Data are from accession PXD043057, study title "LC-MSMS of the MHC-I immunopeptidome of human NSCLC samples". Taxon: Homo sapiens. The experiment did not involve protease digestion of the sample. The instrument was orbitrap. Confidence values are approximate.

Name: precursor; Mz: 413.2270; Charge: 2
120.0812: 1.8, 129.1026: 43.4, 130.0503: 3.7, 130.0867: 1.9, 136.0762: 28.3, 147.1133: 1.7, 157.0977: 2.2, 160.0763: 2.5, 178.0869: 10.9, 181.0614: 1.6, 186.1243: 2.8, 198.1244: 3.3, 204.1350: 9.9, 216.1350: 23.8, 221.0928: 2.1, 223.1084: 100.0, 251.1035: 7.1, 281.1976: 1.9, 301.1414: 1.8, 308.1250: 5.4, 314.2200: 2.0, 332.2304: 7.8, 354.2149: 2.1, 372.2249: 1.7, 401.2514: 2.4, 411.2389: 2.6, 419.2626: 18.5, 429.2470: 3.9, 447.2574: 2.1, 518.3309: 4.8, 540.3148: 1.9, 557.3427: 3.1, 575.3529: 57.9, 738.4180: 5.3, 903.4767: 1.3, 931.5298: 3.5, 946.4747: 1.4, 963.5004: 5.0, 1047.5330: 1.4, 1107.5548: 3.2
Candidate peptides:
  SYGVSKGK (prob. 99%)
Chemical formula: C36H60N10O12 | Monoisotopic mass: 824.4392 Da | Precursor mass error: +0.3 ppm | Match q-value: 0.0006 | Protein match: Heterogeneous nuclear ribonucleoprotein U (HNRNPU, Q00839)
Annotated peaks: 129.1026 y1-H2O; 130.0867 y1-NH3; 136.0762 Y immonium; 147.1133 y1; 157.0977 int(GV); 186.1243 y2-H2O; 198.1244 int(SK-H2O); 204.1350 y2; 216.1350 int(SK); 221.0928 int(YG); 223.1084 a2; 251.1035 b2; 308.1250 b3; 314.2200 y3-H2O; 332.2304 y3; 372.2249 int(GVSK); 401.2514 y4-H2O; 419.2626 y4; 518.3309 y5; 557.3427 y6-H2O; 575.3529 y6; 738.4180 y7